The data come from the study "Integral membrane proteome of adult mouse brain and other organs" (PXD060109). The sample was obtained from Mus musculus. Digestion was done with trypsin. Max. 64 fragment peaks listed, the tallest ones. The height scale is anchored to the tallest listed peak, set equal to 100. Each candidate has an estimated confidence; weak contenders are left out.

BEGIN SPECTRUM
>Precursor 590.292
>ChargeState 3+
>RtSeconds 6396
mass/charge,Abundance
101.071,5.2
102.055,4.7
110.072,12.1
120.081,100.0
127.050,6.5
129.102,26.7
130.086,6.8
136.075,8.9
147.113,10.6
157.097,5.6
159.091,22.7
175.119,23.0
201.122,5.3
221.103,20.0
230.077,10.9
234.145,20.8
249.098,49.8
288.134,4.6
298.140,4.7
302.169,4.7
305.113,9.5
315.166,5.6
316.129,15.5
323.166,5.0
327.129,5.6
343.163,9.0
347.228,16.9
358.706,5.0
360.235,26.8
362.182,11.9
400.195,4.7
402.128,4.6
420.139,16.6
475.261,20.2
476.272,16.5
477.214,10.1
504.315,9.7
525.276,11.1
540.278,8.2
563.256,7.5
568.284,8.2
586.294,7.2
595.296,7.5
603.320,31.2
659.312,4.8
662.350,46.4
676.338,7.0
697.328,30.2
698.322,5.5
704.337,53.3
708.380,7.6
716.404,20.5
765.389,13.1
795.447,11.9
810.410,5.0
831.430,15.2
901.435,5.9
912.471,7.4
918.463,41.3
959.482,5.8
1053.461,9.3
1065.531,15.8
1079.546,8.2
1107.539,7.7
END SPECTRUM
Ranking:
* [Gln->pyro-Glu]-QHIDNLFSDLQDGKR (prob. 99%)
Monoisotopic mass: 1767.8540 Da
Intensity explained: 54%
Bonds covered: 11 of 14
Source protein: Dystrophin (Dmd, P11531)
Taxon: Mus musculus
Residues whose order the peaks leave open: Q1-H2, N5-L6, G13-K14
Peaks accounted for: immonium F at 120.081, b6+ at 704.337, b2+ at 249.098, y8+ at 918.463, y5+ at 603.320, y3+ at 360.235, y1+ at 175.119, y6+ at 716.404, y4+ at 475.261, a2+ at 221.103, y9+ at 1065.531, y7+ at 831.430, immonium H at 110.072, b3+ at 362.182, internal-DN at 230.077, b4+ at 477.214, b9+ at 1053.461, internal-IDN at 343.163, y5-NH3+ at 586.294, a6+ at 676.338, y8-NH3+ at 901.435, immonium Q at 101.071, y6++ at 358.706